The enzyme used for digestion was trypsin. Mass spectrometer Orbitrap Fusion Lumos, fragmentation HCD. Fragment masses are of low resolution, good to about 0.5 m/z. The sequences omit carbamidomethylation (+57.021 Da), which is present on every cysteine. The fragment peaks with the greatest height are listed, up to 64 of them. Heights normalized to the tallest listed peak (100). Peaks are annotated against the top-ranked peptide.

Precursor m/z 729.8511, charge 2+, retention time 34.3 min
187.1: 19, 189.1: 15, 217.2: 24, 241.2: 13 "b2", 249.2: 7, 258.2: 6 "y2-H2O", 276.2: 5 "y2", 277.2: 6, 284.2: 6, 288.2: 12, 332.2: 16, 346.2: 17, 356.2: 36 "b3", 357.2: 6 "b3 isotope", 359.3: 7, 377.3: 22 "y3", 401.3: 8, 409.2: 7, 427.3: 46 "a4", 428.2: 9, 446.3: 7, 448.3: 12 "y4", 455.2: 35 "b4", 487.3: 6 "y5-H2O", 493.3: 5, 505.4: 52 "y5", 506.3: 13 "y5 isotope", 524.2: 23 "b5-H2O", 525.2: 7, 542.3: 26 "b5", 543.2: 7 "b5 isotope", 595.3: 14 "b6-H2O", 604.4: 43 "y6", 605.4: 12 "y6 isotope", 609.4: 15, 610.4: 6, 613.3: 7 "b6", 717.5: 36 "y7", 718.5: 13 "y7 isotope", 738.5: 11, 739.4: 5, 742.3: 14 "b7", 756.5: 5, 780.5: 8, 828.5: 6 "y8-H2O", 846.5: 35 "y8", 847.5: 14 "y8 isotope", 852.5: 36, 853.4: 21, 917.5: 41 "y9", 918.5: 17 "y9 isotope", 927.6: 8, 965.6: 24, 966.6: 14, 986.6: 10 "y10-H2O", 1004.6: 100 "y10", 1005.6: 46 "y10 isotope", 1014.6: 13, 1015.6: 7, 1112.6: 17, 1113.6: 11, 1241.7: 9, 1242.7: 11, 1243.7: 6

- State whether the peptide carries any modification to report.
  Yes, specifically cyclisation to pyroglutamate on the N-terminus.

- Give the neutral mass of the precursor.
  Result 1457.688 Da; calc: (m/z − 1.00728) × 2.

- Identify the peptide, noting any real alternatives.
  (pyro)-QEDVSAEIVGATEK
Assignment confidence: almost certain, 99%
Other candidates: none

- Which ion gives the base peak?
  What appears at m/z 1004.6 is y10, namely the last 10 residues (SAEIVGATEK), charge 1+.